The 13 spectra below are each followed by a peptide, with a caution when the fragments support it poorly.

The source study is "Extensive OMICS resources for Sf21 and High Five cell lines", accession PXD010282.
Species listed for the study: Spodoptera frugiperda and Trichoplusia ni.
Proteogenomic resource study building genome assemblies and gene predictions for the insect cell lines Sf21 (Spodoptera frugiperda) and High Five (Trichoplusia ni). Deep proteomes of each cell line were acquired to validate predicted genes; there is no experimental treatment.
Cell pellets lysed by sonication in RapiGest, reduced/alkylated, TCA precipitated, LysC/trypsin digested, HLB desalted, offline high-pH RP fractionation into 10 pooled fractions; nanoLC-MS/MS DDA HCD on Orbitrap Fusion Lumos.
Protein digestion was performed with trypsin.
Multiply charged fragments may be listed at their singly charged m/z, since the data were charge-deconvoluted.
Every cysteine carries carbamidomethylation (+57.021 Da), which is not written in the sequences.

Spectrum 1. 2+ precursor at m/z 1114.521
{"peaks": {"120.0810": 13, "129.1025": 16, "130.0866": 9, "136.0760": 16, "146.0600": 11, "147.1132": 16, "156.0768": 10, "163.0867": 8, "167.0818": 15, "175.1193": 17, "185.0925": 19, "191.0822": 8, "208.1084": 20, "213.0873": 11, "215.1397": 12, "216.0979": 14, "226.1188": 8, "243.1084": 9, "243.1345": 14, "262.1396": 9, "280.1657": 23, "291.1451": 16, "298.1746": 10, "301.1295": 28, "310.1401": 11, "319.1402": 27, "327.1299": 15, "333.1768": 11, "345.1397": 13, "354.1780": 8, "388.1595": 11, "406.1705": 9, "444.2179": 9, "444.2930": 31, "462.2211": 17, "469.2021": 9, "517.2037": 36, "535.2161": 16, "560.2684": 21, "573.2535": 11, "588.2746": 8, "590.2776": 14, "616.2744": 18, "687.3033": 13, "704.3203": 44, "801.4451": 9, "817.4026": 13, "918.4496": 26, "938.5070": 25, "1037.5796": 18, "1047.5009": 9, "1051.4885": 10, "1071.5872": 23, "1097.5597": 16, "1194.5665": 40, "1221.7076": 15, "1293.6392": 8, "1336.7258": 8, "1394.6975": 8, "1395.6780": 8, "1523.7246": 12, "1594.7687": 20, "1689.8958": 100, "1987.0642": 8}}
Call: W[Trp->Kynurenin]QSEVAETVFETINQEADK
How sure: probable, 90%
Calculated mass: 2227.0281 Da | Intensity explained: 51% | Residues the ladder does not order: W1-Q2
Matched peaks: 704.3203 is y6, 1194.5665 is y10, 517.2037 is b4-18, 301.1295 is b2-18, 319.1402 is b2, 918.4496 is y8, 1594.7687 is y14, 616.2744 is b5-18, 462.2211 is y4, 291.1451 is a2, 147.1132 is y1, 129.1025 is y1-18, 535.2161 is b4, 327.1299 is int(QSE-18), 216.0979 is int(QS), 590.2776 is y5, 817.4026 is y7, 120.0810 is F immonium, 687.3033 is b6-18, 345.1397 is int(QSE), 1523.7246 is y13, 215.1397 is int(TI), 333.1768 is y3, 573.2535 is y5-17, 388.1595 is b3-18, 243.1084 is int(NQ), 1047.5009 is y9, 130.0866 is y1-17, 406.1705 is b3, 262.1396 is y2, 163.0867 is a1, 1394.6975 is y12, 1293.6392 is y11

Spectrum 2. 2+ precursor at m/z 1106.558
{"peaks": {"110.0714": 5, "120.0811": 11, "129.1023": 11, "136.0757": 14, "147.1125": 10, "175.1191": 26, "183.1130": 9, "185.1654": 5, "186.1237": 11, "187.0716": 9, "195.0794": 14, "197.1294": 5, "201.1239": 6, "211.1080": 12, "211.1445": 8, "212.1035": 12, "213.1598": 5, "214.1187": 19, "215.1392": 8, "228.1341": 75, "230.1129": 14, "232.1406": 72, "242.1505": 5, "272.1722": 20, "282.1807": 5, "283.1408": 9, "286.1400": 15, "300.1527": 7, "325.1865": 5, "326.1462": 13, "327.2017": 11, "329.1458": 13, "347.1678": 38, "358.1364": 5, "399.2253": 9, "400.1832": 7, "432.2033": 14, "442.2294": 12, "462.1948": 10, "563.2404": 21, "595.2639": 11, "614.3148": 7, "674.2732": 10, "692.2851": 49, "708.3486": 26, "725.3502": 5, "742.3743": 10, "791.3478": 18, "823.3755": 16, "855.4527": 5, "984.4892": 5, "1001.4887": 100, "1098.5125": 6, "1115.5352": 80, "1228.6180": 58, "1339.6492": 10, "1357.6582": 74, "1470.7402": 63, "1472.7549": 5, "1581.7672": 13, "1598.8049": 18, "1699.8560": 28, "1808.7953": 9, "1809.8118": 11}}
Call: LNVDATQLEINPLVETDDGR
How sure: confident, 99%
Calculated mass: 2211.1019 Da | Intensity explained: 79% | Residues the ladder does not order: L1-N2, P12-L13
Matched peaks: 1001.4887 is y9, 1115.5352 is y10, 228.1341 is b2, 1357.6582 is y12, 232.1406 is y2, 1470.7402 is y13, 1228.6180 is y11, 692.2851 is y6, 347.1678 is y3, 1699.8560 is y15, 175.1191 is y1, 563.2404 is y5, 214.1187 is int(NV), 791.3478 is y7, 1598.8049 is y14, 286.1400 is int(VDA), 230.1129 is int(TQ), 329.1458 is int(NVD), 1581.7672 is y14-17, 212.1035 is int(NP), 442.2294 is b4, 211.1080 is b2-17, 186.1237 is int(NV-28), 327.2017 is b3, 674.2732 is y6-18, 1339.6492 is y12-18, 462.1948 is y4, 742.3743 is b7, 187.0716 is int(DA), 211.1445 is int(PL), 614.3148 is b6, 400.1832 is int(NVDA), 1098.5125 is y10-17, 725.3502 is b7-17, 325.1865 is int(INP), 242.1505 is int(QL), 213.1598 is int(LV), 185.1654 is int(LV-28), 855.4527 is b8

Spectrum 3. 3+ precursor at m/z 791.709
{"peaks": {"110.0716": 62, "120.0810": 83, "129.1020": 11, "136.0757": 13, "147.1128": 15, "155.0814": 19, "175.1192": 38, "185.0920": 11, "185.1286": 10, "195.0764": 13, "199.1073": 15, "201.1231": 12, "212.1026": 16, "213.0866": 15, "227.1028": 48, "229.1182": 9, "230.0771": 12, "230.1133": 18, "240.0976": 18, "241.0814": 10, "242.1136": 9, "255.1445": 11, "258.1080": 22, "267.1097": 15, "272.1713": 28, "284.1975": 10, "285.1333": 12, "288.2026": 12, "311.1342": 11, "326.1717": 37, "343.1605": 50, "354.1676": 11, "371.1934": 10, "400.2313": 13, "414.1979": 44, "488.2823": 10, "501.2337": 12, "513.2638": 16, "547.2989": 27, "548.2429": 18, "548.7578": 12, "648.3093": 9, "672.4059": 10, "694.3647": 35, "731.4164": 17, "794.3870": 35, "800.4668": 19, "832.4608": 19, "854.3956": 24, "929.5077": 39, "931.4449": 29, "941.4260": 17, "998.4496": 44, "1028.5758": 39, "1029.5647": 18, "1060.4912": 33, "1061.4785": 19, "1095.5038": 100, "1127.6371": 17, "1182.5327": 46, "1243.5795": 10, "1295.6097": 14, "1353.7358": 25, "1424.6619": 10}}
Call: QELFFFHELSPGSCFFQPR
How sure: confident, 99%
Calculated mass: 2372.1048 Da | Intensity explained: 59% | Residues the ladder does not order: Q1-E2, F4-H7
Matched peaks: 1095.5038 is y9, 120.0810 is F immonium, 110.0716 is H immonium, 1182.5327 is y10, 998.4496 is y8, 175.1192 is y1, 794.3870 is b6-18, 694.3647 is y5, 1060.4912 is b8-18, 931.4449 is b7-18, 272.1713 is y2, 547.2989 is y4, 854.3956 is y6, 258.1080 is b2, 1061.4785 is b8-17, 155.0814 is int(PG), 230.1133 is a2, 240.0976 is b2-18, 941.4260 is y7, 267.1097 is int(HE), 1295.6097 is y11, 400.2313 is y3, 201.1231 is int(LS), 501.2337 is b4-17, 285.1333 is int(FH), 354.1676 is b3-17, 185.0920 is int(SP), 255.1445 is y2-17, 241.0814 is b2-17, 371.1934 is b3, 1424.6619 is y12, 648.3093 is y11(2+), 242.1136 is int(SPG)

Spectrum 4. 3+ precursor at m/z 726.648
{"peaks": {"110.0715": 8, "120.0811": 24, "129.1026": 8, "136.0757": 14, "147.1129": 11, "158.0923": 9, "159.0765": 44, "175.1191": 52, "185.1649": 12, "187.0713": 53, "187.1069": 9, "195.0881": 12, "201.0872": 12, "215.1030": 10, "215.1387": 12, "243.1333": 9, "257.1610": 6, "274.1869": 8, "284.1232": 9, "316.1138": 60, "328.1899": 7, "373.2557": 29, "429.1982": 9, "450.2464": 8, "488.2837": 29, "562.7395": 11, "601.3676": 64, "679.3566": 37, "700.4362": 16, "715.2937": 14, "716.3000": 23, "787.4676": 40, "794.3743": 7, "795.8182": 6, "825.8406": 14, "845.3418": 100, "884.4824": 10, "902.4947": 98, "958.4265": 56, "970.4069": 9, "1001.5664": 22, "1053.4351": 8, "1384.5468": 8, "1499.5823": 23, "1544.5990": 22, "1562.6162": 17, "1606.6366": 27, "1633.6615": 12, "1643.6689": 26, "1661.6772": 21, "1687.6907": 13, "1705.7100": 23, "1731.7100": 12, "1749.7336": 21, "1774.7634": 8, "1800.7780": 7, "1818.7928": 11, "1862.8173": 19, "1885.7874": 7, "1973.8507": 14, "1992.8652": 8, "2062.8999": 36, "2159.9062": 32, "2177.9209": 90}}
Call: not identified

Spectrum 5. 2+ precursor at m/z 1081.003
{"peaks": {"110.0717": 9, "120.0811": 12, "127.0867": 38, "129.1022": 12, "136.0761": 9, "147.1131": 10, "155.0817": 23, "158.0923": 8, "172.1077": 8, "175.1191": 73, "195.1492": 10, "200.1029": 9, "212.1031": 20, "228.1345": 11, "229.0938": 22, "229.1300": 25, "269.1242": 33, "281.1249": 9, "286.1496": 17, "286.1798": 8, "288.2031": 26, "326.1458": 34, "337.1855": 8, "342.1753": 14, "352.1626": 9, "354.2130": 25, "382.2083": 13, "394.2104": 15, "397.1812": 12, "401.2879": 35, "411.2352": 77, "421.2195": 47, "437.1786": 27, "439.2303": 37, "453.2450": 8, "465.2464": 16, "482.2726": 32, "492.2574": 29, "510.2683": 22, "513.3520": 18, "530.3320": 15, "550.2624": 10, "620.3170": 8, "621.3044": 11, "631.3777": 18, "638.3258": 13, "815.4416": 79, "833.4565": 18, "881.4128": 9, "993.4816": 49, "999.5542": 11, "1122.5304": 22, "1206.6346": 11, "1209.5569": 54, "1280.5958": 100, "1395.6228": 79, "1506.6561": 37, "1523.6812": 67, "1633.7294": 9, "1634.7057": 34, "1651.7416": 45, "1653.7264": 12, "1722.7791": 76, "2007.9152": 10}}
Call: GPGGGLAQQDASECW[Oxidation]TEIIR
How sure: probable, 90%
Calculated mass: 2159.9906 Da | Intensity explained: 80% | Residues the ladder does not order: G1-P2
Matched peaks: 1280.5958 is y10, 1395.6228 is y11, 815.4416 is y6-18, 411.2352 is a6, 1722.7791 is y14, 175.1191 is y1, 1523.6812 is y12, 1209.5569 is y9, 993.4816 is y7, 421.2195 is b6-18, 1651.7416 is y13, 127.0867 is a2, 439.2303 is b6, 1506.6561 is y12-17, 401.2879 is y3, 1634.7057 is y13-17, 326.1458 is b5, 269.1242 is b4, 482.2726 is a7, 492.2574 is b7-18, 288.2031 is y2, 155.0817 is b2, 1122.5304 is y8, 510.2683 is b7, 212.1031 is b3, 833.4565 is y6, 631.3777 is y5, 530.3320 is y4, 382.2083 is int(PGGGL), 638.3258 is b8, 228.1345 is int(GGL), 621.3044 is b8-17, 200.1029 is int(AQ), 1633.7294 is y13-18, 881.4128 is b10, 172.1077 is int(AQ-28), 158.0923 is y1-17, 453.2450 is int(PGGGLA), 620.3170 is b8-18

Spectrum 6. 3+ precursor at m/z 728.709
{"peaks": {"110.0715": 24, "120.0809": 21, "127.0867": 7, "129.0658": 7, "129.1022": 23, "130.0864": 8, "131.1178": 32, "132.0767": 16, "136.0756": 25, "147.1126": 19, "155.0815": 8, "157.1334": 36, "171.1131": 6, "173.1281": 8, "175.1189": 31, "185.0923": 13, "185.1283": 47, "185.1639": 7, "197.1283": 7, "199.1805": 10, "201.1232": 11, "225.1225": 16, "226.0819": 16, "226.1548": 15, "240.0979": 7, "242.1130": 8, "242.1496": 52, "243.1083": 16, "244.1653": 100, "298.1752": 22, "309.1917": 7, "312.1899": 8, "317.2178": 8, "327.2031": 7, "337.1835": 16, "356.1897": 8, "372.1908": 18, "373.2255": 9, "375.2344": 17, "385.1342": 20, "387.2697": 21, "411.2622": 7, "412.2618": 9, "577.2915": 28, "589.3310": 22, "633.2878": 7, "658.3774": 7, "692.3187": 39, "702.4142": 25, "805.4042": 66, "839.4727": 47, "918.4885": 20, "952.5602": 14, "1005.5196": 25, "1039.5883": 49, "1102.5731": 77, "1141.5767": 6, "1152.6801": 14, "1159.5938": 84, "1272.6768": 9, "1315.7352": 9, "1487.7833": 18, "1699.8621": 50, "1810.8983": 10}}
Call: LQNQPDGDYLSLHLSDLVR as its M+1 isotope
How sure: confident, 99%
Calculated mass: 2182.1018 Da | Intensity explained: 33% | Residues the ladder does not order: L1-Q2, P5-D6, G7-D8, S15-D16, L17-V18
Matched peaks: 242.1496 is b2, 1699.8621 is y15, 1039.5883 is y9, 839.4727 is y7, 175.1189 is y1, 136.0756 is Y immonium, 702.4142 is y6, 110.0715 is H immonium, 589.3310 is y5, 387.2697 is y3, 385.1342 is int(PDGD), 1487.7833 is y13, 225.1225 is b2-17, 1152.6801 is y10, 952.5602 is y8, 1810.8983 is y16-17, 1315.7352 is y11, 356.1897 is b3, 658.3774 is y11(2+)

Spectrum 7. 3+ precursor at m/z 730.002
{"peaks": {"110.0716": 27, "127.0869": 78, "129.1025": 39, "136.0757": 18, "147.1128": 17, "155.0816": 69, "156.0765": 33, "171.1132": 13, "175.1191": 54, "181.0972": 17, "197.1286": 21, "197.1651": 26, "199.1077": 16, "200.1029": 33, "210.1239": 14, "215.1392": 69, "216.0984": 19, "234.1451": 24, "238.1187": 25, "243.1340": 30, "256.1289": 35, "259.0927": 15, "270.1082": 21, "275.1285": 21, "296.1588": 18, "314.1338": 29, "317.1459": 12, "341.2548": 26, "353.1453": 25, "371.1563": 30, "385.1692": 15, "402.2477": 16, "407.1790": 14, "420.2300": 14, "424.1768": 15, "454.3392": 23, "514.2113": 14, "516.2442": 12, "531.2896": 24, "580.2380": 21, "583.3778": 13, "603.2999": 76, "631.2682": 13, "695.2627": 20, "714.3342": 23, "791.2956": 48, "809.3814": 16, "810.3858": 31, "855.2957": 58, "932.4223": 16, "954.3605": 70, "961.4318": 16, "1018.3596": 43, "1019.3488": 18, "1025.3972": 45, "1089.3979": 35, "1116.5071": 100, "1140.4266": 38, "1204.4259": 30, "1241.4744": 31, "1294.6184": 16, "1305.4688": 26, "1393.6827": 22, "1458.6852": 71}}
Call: ELAQEGQTNTPSAEEPVNHH
How sure: probable, 90%
Calculated mass: 2186.9829 Da | Intensity explained: 26% | Residues the ladder does not order: E1-L2, A3-T10, P11-S12, A13-E15, P16-V17, N18-H19
Matched peaks: 1116.5071 is y10, 603.2999 is y5, 215.1392 is a2, 256.1289 is int(PSA), 156.0765 is y1, 243.1340 is b2, 110.0716 is H immonium, 238.1187 is int(PSA-18), 714.3342 is y6-18, 296.1588 is b3-18, 932.4223 is y8, 385.1692 is int(PSAE), 407.1790 is y3, 514.2113 is int(PSAEE), 317.1459 is int(TNT)

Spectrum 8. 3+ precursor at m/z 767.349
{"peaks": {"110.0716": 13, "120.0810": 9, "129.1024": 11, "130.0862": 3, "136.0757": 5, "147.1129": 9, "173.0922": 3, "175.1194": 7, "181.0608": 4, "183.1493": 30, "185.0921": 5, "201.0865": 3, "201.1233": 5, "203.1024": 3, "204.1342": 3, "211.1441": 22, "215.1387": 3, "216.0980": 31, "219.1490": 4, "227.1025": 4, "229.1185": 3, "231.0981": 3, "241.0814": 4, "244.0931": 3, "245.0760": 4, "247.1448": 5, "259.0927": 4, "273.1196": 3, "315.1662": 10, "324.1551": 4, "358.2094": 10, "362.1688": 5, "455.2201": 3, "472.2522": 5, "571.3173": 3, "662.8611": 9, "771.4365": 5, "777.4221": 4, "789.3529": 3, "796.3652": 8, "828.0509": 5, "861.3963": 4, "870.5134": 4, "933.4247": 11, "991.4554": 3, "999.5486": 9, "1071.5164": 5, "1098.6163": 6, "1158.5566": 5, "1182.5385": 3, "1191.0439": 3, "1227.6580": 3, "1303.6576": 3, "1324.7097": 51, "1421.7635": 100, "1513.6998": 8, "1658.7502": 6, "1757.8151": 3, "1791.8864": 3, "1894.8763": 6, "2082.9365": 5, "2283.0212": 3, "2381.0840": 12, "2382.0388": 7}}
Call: SNTSHVEQM[Oxidation]LSHHSETGTSSK
How sure: possible, 50%
Alternatives: SNTSH[Oxidation]VEQMLSHHSETGTSSK [unlikely, 10%]
Matched peaks for the leading candidate: 110.0716 is H immonium, 933.4247 is y9, 129.1024 is y1-18, 147.1129 is y1, 796.3652 is y8, 203.1024 is y4-17(2+), 130.0862 is y1-17

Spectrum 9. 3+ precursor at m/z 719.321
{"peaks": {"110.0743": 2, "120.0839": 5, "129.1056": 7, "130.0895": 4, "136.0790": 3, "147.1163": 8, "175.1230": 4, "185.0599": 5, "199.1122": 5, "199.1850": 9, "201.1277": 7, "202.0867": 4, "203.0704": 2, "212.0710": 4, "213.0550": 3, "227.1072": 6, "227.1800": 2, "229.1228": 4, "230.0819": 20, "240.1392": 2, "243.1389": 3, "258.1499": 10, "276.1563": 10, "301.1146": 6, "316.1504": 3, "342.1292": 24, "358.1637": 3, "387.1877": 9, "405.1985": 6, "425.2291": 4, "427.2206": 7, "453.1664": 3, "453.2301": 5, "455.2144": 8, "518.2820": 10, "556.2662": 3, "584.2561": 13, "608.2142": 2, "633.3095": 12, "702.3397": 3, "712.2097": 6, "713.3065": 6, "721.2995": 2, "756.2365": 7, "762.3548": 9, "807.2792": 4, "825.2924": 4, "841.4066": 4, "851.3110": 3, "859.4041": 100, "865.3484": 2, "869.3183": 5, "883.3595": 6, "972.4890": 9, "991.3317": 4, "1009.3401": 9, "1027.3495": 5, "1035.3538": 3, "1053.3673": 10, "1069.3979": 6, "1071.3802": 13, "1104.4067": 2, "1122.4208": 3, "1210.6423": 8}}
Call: DNASQTDLSDILPEDLEEK with an aluminium ion in place of three protons (+23.958 Da) (unlocalised)
How sure: probable, 90%
Matched peaks: 859.4041 is y7, 342.1292 is int(PED), 1071.3802 is b10, 584.2561 is int(PEDLE), 633.3095 is y5, 518.2820 is y4, 1053.3673 is b10-18, 276.1563 is y2, 387.1877 is y3-18, 762.3548 is y6, 972.4890 is y8, 455.2144 is int(LPED), 756.2365 is b7, 405.1985 is y3, 301.1146 is b3, 869.3183 is b8, 358.1637 is int(EDL), 316.1504 is int(LSD), 851.3110 is b8-18

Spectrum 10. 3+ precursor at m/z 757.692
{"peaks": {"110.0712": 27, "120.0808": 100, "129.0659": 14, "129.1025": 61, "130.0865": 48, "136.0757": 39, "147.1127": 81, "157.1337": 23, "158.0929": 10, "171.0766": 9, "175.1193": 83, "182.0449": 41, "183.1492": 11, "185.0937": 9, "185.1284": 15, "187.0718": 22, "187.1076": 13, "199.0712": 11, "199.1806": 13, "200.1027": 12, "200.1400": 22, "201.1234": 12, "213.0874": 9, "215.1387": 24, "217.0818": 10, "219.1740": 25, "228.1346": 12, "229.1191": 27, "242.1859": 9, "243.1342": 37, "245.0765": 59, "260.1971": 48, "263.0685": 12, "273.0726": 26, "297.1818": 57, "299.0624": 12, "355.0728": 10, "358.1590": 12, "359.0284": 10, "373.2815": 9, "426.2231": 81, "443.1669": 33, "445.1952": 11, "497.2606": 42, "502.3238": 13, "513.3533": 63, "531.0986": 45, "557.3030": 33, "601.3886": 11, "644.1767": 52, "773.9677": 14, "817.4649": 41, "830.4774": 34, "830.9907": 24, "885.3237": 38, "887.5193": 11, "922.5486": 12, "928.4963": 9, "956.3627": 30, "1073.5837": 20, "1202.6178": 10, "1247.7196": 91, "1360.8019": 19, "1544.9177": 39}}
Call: DM[Oxidation]DELLQALEGAQSEVEILK plus an aluminium ion in place of three protons (+23.958 Da), site not determined
How sure: probable, 90%
Matched peaks: 147.1127 is y1, 129.1025 is y1-18, 644.1767 is b5, 260.1971 is y2, 130.0865 is y1-17, 531.0986 is b4, 817.4649 is y7, 885.3237 is b7, 956.3627 is b8, 1073.5837 is y10, 502.3238 is y4, 358.1590 is int(EVE), 263.0685 is b2, 601.3886 is y5, 199.0712 is b2-64, 445.1952 is int(SEVE), 1202.6178 is y11, 242.1859 is y2-18, 928.4963 is y8-17, 373.2815 is y3

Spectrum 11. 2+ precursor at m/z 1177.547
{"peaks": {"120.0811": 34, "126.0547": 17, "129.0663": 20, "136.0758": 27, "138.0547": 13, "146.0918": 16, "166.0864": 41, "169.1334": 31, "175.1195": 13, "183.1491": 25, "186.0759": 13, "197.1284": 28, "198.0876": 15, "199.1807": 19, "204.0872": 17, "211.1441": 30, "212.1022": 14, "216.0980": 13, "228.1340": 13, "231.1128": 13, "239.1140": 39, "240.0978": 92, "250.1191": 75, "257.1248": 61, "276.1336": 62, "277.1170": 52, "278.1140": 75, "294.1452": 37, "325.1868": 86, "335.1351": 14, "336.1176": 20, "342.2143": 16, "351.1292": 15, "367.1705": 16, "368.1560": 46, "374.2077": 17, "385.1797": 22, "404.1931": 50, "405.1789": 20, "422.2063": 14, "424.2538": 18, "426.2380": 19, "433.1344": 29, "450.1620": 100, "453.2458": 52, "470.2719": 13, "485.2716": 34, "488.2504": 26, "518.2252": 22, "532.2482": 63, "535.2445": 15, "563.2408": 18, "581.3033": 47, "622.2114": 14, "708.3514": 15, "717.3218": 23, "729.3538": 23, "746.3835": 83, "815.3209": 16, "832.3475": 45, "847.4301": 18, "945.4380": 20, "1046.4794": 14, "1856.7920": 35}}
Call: NYGDIPIYNNDDITPVQQQF
How sure: probable, 90%
Calculated mass: 2353.0863 Da | Intensity explained: 56% | Residues the ladder does not order: N1-Y2, P6-I13, P15-Q17
Matched peaks: 450.1620 is b4, 325.1868 is int(PVQ), 746.3835 is y6, 250.1191 is a2, 278.1140 is b2, 532.2482 is y4-18, 276.1336 is y2-18, 277.1170 is y2-17, 453.2458 is int(PVQQ), 404.1931 is y3-18, 581.3033 is int(PVQQQ), 166.0864 is y1, 294.1452 is y2, 120.0811 is F immonium, 433.1344 is b4-17, 136.0758 is Y immonium, 488.2504 is int(PIYN), 729.3538 is y6-17, 717.3218 is int(PIYNND), 405.1789 is y3-17, 336.1176 is int(YGD), 426.2380 is int(TPVQ), 847.4301 is y7, 563.2408 is b5, 374.2077 is int(PIY), 422.2063 is y3, 335.1351 is b3

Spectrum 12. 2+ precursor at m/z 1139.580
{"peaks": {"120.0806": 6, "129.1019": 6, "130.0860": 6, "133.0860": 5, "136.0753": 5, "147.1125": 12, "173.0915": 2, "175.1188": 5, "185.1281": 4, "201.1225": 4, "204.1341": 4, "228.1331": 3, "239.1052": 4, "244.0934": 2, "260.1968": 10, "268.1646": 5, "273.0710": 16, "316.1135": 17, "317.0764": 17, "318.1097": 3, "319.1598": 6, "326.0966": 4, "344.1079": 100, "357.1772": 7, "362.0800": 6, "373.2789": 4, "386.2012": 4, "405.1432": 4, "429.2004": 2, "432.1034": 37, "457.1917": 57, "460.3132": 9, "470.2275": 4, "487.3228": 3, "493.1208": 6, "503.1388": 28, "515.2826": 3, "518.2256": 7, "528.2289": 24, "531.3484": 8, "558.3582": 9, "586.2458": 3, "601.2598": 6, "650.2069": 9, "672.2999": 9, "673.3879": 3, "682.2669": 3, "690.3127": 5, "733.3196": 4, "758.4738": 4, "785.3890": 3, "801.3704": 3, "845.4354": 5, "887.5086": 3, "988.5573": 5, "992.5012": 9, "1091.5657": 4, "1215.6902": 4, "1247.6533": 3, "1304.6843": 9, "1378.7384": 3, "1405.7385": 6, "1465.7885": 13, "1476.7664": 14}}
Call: [Formyl]-EDALAGDISYNLTENIASLIK
How sure: probable, 90%
Calculated mass: 2277.1376 Da | Intensity explained: 56% | Residues the ladder does not order: E1-D2, G6-I8, S9-Y10, N11-L12, N15-I16
Matched peaks: 344.1079 is b3, 457.1917 is b4, 528.2289 is b5, 316.1135 is a3, 273.0710 is b2, 1465.7885 is y13, 147.1125 is y1, 260.1968 is y2, 460.3132 is y4, 531.3484 is y5, 357.1772 is int(ENI), 130.0860 is y1-17, 129.1019 is y1-18, 988.5573 is y9, 136.0753 is Y immonium, 201.1225 is int(IS), 386.2012 is int(NIAS), 373.2789 is y3, 1215.6902 is y11, 758.4738 is y7, 185.1281 is int(AL), 326.0966 is b3-18, 228.1331 is int(NL), 887.5086 is y8, 682.2669 is b7-18, 244.0934 is int(EN), 429.2004 is a4

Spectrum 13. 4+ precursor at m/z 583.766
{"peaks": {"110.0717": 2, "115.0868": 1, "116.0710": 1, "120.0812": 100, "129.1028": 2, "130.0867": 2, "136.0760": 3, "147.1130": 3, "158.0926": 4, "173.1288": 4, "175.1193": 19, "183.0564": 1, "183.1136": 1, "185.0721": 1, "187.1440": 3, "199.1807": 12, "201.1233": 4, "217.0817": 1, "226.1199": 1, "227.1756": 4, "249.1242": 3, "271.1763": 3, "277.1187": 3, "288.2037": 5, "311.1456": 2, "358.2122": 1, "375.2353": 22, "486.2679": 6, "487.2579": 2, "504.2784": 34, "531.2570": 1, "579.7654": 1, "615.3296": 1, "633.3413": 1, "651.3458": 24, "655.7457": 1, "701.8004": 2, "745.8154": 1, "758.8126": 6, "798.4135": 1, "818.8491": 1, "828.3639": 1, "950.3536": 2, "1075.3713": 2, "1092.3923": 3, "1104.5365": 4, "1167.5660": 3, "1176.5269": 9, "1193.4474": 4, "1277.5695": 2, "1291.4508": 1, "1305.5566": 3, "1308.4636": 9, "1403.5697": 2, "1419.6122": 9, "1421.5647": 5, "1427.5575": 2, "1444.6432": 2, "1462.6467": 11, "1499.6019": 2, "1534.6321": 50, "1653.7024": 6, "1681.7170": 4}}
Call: LLTDQNLPQDENDFFESLR with a calcium ion in place of two protons (+37.947 Da) (unlocalised)
How sure: probable, 90%
Matched peaks: 120.0812 is F immonium, 1534.6321 is b13, 504.2784 is y4, 651.3458 is y5, 375.2353 is y3, 175.1193 is y1, 199.1807 is a2, 1419.6122 is b12, 1176.5269 is b10, 758.8126 is y12-18(2+), 486.2679 is y4-18, 1653.7024 is a14, 288.2037 is y2, 227.1756 is b2, 1681.7170 is b14, 201.1233 is int(SL), 173.1288 is int(SL-28), 158.0926 is y1-17, 249.1242 is int(FE-28), 271.1763 is y2-17, 1305.5566 is b11, 277.1187 is int(FE), 487.2579 is y4-17, 1277.5695 is a11, 358.2122 is y3-17, 226.1199 is int(PQ), 633.3413 is y5-18, 217.0817 is int(TD), 183.1136 is int(SL-18), 798.4135 is y6